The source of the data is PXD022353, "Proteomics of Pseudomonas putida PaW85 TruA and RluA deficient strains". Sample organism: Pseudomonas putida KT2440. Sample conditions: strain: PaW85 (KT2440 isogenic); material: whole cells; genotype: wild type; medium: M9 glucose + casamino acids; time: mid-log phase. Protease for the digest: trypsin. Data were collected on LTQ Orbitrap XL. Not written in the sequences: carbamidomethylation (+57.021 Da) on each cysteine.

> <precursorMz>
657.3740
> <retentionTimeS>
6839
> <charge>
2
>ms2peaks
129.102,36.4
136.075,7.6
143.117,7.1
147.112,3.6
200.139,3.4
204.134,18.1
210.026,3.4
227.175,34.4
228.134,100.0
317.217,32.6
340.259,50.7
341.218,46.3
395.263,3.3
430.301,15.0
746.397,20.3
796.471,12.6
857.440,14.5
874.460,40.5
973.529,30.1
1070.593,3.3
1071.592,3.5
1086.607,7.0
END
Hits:
* LNLVQADAQTIK, probability 0.90
Elemental formula: C57H100N16O19
Error: -1.2 ppm
Intensity explained: 61%
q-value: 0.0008
Neutral mass: 1312.733 Da
Stretches of unproven order: L1-N2, A6-I11
Ions assigned: 129.102 -> y1-18, 147.112 -> y1, 200.139 -> a2, 228.134 -> b2, 341.218 -> b3, 746.397 -> y7, 857.440 -> y8-17, 874.460 -> y8, 973.529 -> y9, 1086.607 -> y10